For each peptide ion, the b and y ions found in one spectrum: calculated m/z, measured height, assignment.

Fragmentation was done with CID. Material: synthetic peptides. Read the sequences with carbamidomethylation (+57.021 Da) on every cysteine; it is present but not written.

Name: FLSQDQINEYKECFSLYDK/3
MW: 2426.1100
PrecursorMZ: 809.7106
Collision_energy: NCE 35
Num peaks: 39
261.160 38 b2
262.140 7 y2
313.163 7 y5++
348.192 13 b3
425.203 10 y3
466.713 1 y7++
476.250 5 b4
531.234 2 y8++
538.287 8 y4
591.277 14 b5
595.282 25 y9++
625.319 18 y5
676.813 62 y10++
683.836 1 b11++
719.336 7 b6
741.334 23 y11++
748.357 10 b12++
772.388 19 y6
798.356 90 y12++
828.372 3 b13++
832.420 8 b7
854.898 59 y13++
901.906 4 b14++
918.927 100 y14++
932.418 15 y7
945.422 3 b15++
946.463 4 b8
1001.964 2 b16++
1061.461 21 y8
1075.505 60 b9
1141.010 47 b18++
1189.556 4 y9
1238.569 9 b10
1352.619 3 y10
1366.664 1 b11
1481.662 1 y11
1495.706 1 b12
1595.705 2 y12
1708.789 1 y13

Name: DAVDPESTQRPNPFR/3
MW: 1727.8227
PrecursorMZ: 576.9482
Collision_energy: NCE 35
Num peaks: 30
175.119 1 y1
187.071 5 b2
210.124 1 y3++
267.145 1 y4++
286.140 9 b3
322.187 1 y2
393.722 1 y6++
401.167 13 b4
419.240 1 y3
457.751 1 y7++
498.219 2 b5
508.275 2 y8++
533.283 4 y4
551.791 3 y9++
598.781 1 b11++
616.313 2 y10++
627.262 1 b6
630.336 1 y5
655.802 3 b12++
664.839 76 y11++
704.329 2 b13++
714.294 1 b7
722.352 100 y12++
771.887 53 y13++
777.863 1 b14++
815.342 1 b8
914.495 1 y7
943.400 1 b9
1099.501 1 b10
1407.650 1 b13

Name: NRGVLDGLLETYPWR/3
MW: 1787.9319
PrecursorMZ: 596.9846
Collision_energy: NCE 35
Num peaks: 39
175.119 1 y1
214.124 1 b4++
229.629 5 y3++
271.151 1 b2
311.161 3 y4++
328.173 1 b3
328.180 1 b6++
356.690 2 b7++
361.198 6 y2
361.685 6 y5++
413.233 27 b8++
426.206 8 y6++
427.241 4 b4
458.251 100 y3
469.775 37 b9++
482.748 11 y7++
534.296 60 b10++
540.325 3 b5
567.801 2 y9++
621.314 63 y4
625.314 1 y10++
655.352 6 b6
666.351 27 b12++
681.856 1 y11++
712.374 9 b7
714.878 3 b13++
722.362 50 y5
759.901 1 y13++
807.917 4 b14++
825.458 53 b8
837.952 1 y14++
851.405 40 y6
938.542 17 b9
964.489 7 y7
1067.584 3 b10
1077.573 1 y8
1134.594 1 y9
1168.632 1 b11
1331.695 1 b12

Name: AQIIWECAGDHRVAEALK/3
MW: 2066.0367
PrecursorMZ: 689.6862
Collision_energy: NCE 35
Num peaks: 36
200.103 3 b2
260.197 1 y2
266.160 1 y5++
313.187 10 b3
331.234 3 y3
426.271 4 b4
460.277 2 y4
462.275 8 y8++
519.788 6 y9++
531.314 2 y5
548.299 5 y10++
583.817 6 y11++
612.350 8 b5
630.382 8 y6
641.288 9 b11++
663.833 12 y12++
719.338 4 b12++
728.354 25 y13++
741.393 5 b6
786.483 1 y7
821.394 84 y14++
868.912 8 b15++
877.936 89 y15++
901.424 4 b7
904.431 2 b16++
923.542 5 y8
934.478 100 y16++
960.973 8 b17++
972.461 1 b8
998.507 1 y17++
1029.482 1 b9
1038.569 1 y9
1095.591 1 y10
1144.509 2 b10
1281.568 1 b11
1437.669 1 b12

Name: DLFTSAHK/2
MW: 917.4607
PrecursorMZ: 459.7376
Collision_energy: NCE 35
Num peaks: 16
147.113 3 y1
229.118 25 b2
272.148 2 y5++
284.172 5 y2
345.682 42 y6++
355.209 8 y3
376.187 11 b3
386.685 4 b7++
402.224 33 y7++
442.241 40 y4
477.234 5 b4
543.289 57 y5
564.266 1 b5
635.304 2 b6
690.357 100 y6
772.362 16 b7